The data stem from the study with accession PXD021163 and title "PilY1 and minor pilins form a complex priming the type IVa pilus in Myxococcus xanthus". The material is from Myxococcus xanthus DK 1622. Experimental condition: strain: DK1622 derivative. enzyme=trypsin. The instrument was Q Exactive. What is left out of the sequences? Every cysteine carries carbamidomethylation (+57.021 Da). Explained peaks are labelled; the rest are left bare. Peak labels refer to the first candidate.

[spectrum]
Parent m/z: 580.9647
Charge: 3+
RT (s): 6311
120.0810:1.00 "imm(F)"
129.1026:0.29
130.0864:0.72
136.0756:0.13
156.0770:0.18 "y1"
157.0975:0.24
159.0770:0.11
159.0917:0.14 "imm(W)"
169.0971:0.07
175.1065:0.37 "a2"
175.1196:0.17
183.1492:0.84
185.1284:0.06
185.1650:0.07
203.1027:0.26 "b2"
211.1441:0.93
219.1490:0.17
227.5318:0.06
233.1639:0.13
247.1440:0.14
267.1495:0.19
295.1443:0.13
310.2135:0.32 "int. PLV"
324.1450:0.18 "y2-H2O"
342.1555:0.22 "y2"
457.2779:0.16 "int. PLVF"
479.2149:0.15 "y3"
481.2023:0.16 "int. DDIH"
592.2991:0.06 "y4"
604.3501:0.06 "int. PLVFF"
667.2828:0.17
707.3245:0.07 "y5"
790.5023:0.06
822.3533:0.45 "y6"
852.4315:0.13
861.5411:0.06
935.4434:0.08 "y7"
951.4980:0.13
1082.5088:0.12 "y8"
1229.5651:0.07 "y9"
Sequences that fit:
1) TTPLVFFIDDIHWH | 99%
Modifications: none
Chemical formula: C85H117N19O21
Theoretical neutral mass: 1739.8671 Da
Error: +2.9 ppm
Matched intensity: 45%
Cleavages seen: 10 of 13
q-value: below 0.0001
Taxon: Myxococcus xanthus
Order taken from the database: P3-V5